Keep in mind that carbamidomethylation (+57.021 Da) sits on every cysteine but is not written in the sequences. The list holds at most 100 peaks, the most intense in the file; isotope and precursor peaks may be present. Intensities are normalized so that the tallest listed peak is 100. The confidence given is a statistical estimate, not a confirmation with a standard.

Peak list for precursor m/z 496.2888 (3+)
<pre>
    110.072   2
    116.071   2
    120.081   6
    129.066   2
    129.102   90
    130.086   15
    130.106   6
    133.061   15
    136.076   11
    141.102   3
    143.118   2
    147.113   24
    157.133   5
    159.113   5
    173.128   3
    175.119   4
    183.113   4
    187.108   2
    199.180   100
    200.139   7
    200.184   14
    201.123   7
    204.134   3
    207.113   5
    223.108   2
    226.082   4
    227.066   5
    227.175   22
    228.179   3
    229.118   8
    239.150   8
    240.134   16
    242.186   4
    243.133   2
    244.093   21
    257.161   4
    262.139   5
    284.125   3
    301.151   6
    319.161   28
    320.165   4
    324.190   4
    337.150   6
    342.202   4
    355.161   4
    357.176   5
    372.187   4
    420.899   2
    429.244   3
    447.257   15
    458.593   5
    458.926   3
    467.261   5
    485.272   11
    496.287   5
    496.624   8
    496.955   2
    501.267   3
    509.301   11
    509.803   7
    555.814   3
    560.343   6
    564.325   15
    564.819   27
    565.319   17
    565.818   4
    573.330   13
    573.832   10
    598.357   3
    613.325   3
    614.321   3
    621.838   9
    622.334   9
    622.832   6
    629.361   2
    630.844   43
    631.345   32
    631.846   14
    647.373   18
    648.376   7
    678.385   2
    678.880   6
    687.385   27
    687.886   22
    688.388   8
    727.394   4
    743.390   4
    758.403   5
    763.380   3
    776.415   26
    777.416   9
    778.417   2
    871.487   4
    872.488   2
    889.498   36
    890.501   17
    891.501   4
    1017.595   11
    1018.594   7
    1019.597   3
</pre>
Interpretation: LLDQKLESLKGDK
How sure: very strong, 99%
Modified residues: none
Calculated mass: 1485.8403 Da
Cleavages seen: 12 of 12
From protein: Adenylosuccinate synthetase (purA, B5Y8A7)
Protein positions: 108-120
Taxon: Coprothermobacter proteolyticus
Measured neutral mass: 1485.845 Da
Order not fixed by the main ion series: none
Peak assignments:
m/z 129.10: y(1)-H2O
m/z 130.09: y(1)-NH3
m/z 130.11: y(1)-H2O isotope
m/z 147.11: y(1)
m/z 173.13: int(SL-CO)
m/z 183.11: int(SL-H2O)
m/z 199.18: a(2)
m/z 200.18: a(2) isotope
m/z 201.12: int(SL)
m/z 227.18: b(2)
m/z 228.18: b(2) isotope
m/z 229.12: int(LD)
m/z 242.19: int(KL)
m/z 243.13: int(LE)
m/z 244.09: int(DQ)
m/z 257.16: int(QK)
m/z 262.14: y(2)
m/z 301.15: y(3)-H2O
m/z 319.16: y(3)
m/z 320.17: y(3) isotope
m/z 324.19: y(6)++
m/z 342.20: b(3)
m/z 357.18: int(LDQ)
m/z 372.19: int(DQK)
m/z 420.90: y(11)+++
m/z 429.24: y(4)-H2O
m/z 447.26: y(4)
m/z 458.59: y(12)+++
m/z 458.93: y(12)+++ isotope
m/z 485.27: int(LDQK)
m/z 496.29: precursor+++
m/z 496.62: precursor+++ isotope
m/z 496.96: precursor+++ 2nd isotope
m/z 509.30: y(9)++
m/z 509.80: y(9)++ isotope
m/z 560.34: y(5)
m/z 564.33: y(10)-H2O++
m/z 564.82: y(10)-NH3++
m/z 565.32: y(10)-NH3++ isotope
m/z 565.82: y(10)-NH3++ 2nd isotope
m/z 573.33: y(10)++
m/z 573.83: y(10)++ isotope
m/z 598.36: b(5)
m/z 621.84: y(11)-H2O++
m/z 622.33: y(11)-NH3++
m/z 622.83: y(11)-NH3++ isotope
m/z 629.36: y(6)-H2O
m/z 630.84: y(11)++
m/z 631.35: y(11)++ isotope
m/z 631.85: y(11)++ 2nd isotope
m/z 647.37: y(6)
m/z 648.38: y(6) isotope
m/z 678.39: y(12)-H2O++
m/z 687.39: y(12)++
m/z 687.89: y(12)++ isotope
m/z 688.39: y(12)++ 2nd isotope
m/z 758.40: y(7)-H2O
m/z 776.42: y(7)
m/z 777.42: y(7) isotope
m/z 778.42: y(7) 2nd isotope
m/z 871.49: y(8)-H2O
m/z 872.49: y(8)-H2O isotope
m/z 889.50: y(8)
m/z 890.50: y(8) isotope
m/z 891.50: y(8) 2nd isotope
m/z 1017.60: y(9)
m/z 1018.59: y(9) isotope
m/z 1019.60: y(9) 2nd isotope

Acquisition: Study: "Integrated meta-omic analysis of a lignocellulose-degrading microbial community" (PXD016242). Recorded for this sample: organism: SEM1b microbial consortium (Ruminiclostridium thermocellum, Coprothermobacter proteolyticus, Methanothermobacter thermautotrophicus and others); material: cells from culture; medium: spruce cellulose medium; time: 23 h. Digest: trypsin. The instrument was Q Exactive, and the fragmentation method was HCD.